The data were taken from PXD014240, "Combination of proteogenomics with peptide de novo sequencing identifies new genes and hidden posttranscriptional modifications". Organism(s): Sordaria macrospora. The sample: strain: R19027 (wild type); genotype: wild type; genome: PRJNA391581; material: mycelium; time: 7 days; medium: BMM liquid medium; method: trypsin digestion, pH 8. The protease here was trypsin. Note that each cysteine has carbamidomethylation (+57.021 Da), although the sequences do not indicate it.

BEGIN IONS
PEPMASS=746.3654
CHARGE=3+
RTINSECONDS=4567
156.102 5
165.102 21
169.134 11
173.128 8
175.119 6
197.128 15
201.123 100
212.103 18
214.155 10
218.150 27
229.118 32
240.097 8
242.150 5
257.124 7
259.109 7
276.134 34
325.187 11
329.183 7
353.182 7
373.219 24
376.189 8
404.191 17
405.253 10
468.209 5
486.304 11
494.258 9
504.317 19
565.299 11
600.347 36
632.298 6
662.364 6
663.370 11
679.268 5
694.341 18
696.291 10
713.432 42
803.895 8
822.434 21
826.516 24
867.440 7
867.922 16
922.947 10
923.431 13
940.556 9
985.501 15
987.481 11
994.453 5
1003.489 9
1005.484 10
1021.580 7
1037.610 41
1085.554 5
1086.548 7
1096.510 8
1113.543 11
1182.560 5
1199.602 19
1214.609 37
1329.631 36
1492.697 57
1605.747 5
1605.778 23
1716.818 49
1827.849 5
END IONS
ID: DIFQQIYDTQYKEAFEAK 99%
Formula: C103H149N23O33
Explained intensity: 52%
From protein: Isocitrate dehydrogenase [NADP] (SMACR_06282, A0A8S8ZWI8)
Location: 276-293
Taxon: Sordaria macrospora
Annotated peaks: 201.123 a2; 1492.697 y12; 1716.818 y14-NH3; 1214.609 y10; 1329.631 y11; 276.134 internal FQ; 229.118 b2; 218.150 y2; 1605.778 y13; 822.434 y7; 694.341 y6; 404.191 internal FQQ; 985.501 y8; 1113.543 y9; 565.299 y5; 214.155 internal QI-CO; 922.947 y15-NH3²⁺; 494.258 y4; 376.189 b3; 329.183 y3-H2O; 257.124 internal QQ; 632.298 b5; 242.150 internal QI